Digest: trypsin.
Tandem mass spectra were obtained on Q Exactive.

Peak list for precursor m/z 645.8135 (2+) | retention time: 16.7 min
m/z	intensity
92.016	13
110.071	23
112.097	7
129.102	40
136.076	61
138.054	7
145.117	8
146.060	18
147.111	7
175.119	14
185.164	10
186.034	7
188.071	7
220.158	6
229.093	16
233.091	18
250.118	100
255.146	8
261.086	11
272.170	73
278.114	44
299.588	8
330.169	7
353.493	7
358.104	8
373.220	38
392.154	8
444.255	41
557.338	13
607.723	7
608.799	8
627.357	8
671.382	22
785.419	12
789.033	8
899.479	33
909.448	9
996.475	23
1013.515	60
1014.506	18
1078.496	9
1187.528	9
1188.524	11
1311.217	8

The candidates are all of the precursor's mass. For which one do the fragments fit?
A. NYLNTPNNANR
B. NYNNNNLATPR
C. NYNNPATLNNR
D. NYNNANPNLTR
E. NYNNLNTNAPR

Choice B (NYNNNNLATPR). Matched fragment ions of the b and y series: 3 for A, 11 for B, 6 for C, 6 for D and 7 for E.

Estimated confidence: 99%
Fragment matches:
- y1, 175.119
- y2, 272.170
- y3, 373.220
- y4, 444.255
- y5, 557.338
- y6, 671.382
- y7, 785.419
- y8, 899.479
- y9, 1013.515
- b2, 278.114
- b3, 392.154
- y2-NH3, 255.146
- y9-NH3, 996.475
- b2-NH3, 261.086
- a2, 250.118
- internal NN, 229.093
- Imm-Y, 136.076